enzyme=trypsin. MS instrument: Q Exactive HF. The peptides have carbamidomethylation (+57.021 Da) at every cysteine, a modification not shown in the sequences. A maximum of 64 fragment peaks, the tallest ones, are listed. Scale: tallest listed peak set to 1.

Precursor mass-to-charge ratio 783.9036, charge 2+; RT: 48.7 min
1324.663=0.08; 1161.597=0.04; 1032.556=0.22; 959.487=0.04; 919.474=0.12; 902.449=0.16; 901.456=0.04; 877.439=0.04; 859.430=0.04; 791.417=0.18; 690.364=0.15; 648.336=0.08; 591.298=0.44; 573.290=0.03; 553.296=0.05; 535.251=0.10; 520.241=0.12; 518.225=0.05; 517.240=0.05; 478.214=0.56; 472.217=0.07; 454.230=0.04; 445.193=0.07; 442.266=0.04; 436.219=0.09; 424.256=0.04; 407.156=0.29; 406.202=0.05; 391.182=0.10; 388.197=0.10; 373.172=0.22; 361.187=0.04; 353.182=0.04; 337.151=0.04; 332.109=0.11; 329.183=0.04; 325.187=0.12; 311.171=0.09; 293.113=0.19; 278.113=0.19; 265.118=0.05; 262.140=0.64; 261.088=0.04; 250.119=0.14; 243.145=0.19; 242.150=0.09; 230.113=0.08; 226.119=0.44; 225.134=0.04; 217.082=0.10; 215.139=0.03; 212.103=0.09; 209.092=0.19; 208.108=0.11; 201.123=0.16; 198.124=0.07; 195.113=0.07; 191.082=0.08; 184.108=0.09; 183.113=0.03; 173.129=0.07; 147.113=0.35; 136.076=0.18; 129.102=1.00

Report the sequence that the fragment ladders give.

The precursor has m/z 783.9036 and charge 2+, which gives a neutral mass of 1565.793 Da.

y ladder from the C-terminus, baseline water + proton = 19.018:
y1 147.113: +128.095 = K
y2 262.140: +115.027 = D
y3 391.182: +129.042 = E
y4 478.214: +87.032 = S
y5 591.298: +113.084 = L/I
y6 690.364: +99.066 = V
y7 791.417: +101.053 = T
y8 919.474: +128.057 = Q
y9 1032.556: +113.082 = L/I
y10 1161.597: +129.041 = E
y11 1324.663: +163.066 = Y
Step from the last y ion to MH+: 242.14 = maybe E + L/I, or K + N; order not shown

From a start of one proton (1.007), the b ions read from the N-terminal end:
b2 243.145: +242.138 = maybe E + L/I, or K + N; order not shown
b4 535.251: +292.106 = maybe E + Y; order not shown
b5 648.336: +113.085 = L/I
b7 877.439: +229.103 = maybe Q + T; order not shown

That gives {242.138}YELQTVLSEDK; these steps do not settle the rest. Leu and Ile weigh the same, so both are written L.

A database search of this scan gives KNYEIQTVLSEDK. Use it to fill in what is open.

242.138 Da is KN, whose residues add up to 242.138.
Peptide mass: 1565.794 Da (calculated).

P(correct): 0.99
Assigned peaks: y1-H2O+ 129.102; y2+ 262.140; y4+ 478.214; b2-NH3+ 226.119; y5+ 591.298; y1+ 147.113; int NYE 407.156; y3-H2O+ 373.172; y9+ 1032.556; int YE 293.113; int NY 278.113; b2+ 243.145; imm. Y 136.076; y7+ 791.417; int TV 201.123; y8-NH3+ 902.449; y6+ 690.364; int NY-CO 250.119; int NYEI 520.241; y8+ 919.474; int SED 332.109; b4+ 535.251; int SE 217.082; y3+ 391.182; b3-H2O+ 388.197; int IQ 242.150; int QT-H2O 212.103; int QTV-H2O 311.171; int QT 230.113; b5+ 648.336; y11+ 1324.663; int LSED 445.193; int TV-CO 173.129; b4-NH3+ 518.225; int YE-CO 265.118; b4-H2O+ 517.240; y10+ 1161.597; int IQTV 442.266; int QTV 329.183; b2-H2O+ 225.134; b8-NH3+ 959.487; b7+ 877.439; b7-H2O+ 859.430; y8-H2O+ 901.456; y5-H2O+ 573.290; int TV-H2O 183.113